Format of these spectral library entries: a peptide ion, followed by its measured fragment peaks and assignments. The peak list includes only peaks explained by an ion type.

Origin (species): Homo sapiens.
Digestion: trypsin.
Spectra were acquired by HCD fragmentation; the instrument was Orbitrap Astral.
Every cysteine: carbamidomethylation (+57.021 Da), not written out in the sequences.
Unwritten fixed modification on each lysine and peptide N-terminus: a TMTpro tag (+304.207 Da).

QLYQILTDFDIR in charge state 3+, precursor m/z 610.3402
120.080 14 F immonium
136.075 85 Y immonium
175.119 19 y1
263.101 5 internal-DF
271.177 4 y2-NH3
288.202 97 y2
292.129 9 internal-YQ
305.214 5 cleaved tag
376.184 3 internal-FDI
378.127 3 internal-DFD
386.203 3 y3-NH3
433.272 72 b1
518.362 9 a2
546.357 100 b2
550.296 21 y4
665.325 20 y5
681.428 9 a3
709.420 53 b3
766.371 38 y6
809.482 6 a4
837.477 45 b4
861.445 8 y7-H2O
879.454 30 y7
992.537 20 y8
1120.602 7 y9
Conf.: very strong

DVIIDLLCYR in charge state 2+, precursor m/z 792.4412
158.091 10 y1-NH3
175.118 36 y1
342.205 20 internal-IID
392.246 10 a1
420.240 23 b1
481.186 7 y3-NH3
498.214 14 y3
502.230 9 internal-DLLC
519.309 12 b2
632.392 17 b3
724.382 100 y5
860.506 37 b5
973.586 10 b6
1065.580 19 y8
1164.657 20 y9
1409.744 8 b9
Conf.: very strong

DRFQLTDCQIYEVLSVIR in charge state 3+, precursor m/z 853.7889
158.092 25 y1-NH3
175.118 77 y1
417.725 41 b4-NH3 2+
426.235 29 b4 2+
474.301 21 y4
590.814 100 b7 2+
686.453 57 y6
734.858 30 b9 2+
791.406 37 b10 2+
815.502 60 y7
863.926 23 b11-H2O 2+
978.558 50 y8
1048.567 28 b6-NH3
1379.738 44 y11
1477.729 25 y12-NH3
1836.938 31 y15
Conf.: very strong

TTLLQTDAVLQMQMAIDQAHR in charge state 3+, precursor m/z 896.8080
110.071 15 H immonium
175.118 31 y1
213.159 9 internal-VL
214.154 10 internal-LQ-CO
217.080 10 internal-TD
242.149 46 internal-LQ
260.106 12 internal-QM
383.216 10 y3
388.166 9 internal-QMQ
406.269 17 b1
428.211 10 internal-AIDQ
507.310 27 b2
511.271 72 y4
602.384 12 b3-H2O
620.392 100 b3
626.297 16 y5
733.478 68 b4
739.382 17 y6
810.419 69 y7
861.540 57 b5
941.456 21 y8
962.577 12 b6
1069.521 38 y9
1077.605 48 b7
1200.560 33 y10
1247.716 13 b9
1310.609 9 y11-H2O
1328.609 27 y11
1441.706 14 y12
Conf.: very strong

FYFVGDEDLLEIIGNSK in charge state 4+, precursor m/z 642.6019
120.080 100 F immonium
136.075 11 Y immonium
199.179 6 internal-LL-CO
227.175 7 internal-LL
229.117 14 internal-DL
243.132 17 internal-LE
245.076 10 internal-DE
305.214 11 cleaved tag
342.200 6 internal-DLL
356.218 20 internal-LLE
358.161 9 internal-EDL
360.104 10 internal-DED
417.125 21 internal-GDED
451.320 36 y1
452.284 41 b1
538.349 35 y2
587.352 6 a2
615.346 80 b2
638.101 7 precursor-H2O 4+
652.398 9 y3
691.408 10 y4-H2O
692.389 16 y4-NH3
709.411 48 y4
734.419 11 a3
762.411 81 b3
822.497 29 y5
833.489 6 a4
853.956 14 y13 2+
861.483 31 b4
1047.594 10 y7-NH3
1064.634 11 y7
Conf.: very strong

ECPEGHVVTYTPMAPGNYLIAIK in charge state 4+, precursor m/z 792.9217
110.071 19 H immonium
136.075 24 Y immonium
155.081 15 internal-PG
201.106 5 internal-PM-CO
229.099 8 internal-PM
269.123 62 internal-PGN
300.136 11 internal-PMA
340.160 6 internal-APGN
432.186 28 internal-PGNY
434.256 7 b1
451.320 100 y1
507.733 72 b6 2+
545.271 6 internal-PGNYL
557.268 60 b7 2+
564.402 63 y2
594.290 11 b2
606.802 57 b8 2+
635.440 77 y3
648.320 69 b9-H2O 2+
657.325 22 b9 2+
729.850 20 b10-H2O 2+
738.856 16 b10 2+
748.523 36 y4
780.375 64 b11-H2O 2+
789.379 45 b11 2+
820.382 9 b4
828.900 7 b12-H2O 2+
837.910 8 b12 2+
861.604 8 y5
877.401 11 b5
903.429 15 b13 2+
929.935 4 b14-H2O 2+
938.944 23 b14 2+
1014.459 10 b6
1113.534 10 b7
1212.602 9 b8
1295.635 5 b9-H2O
1577.751 7 b11
Conf.: very strong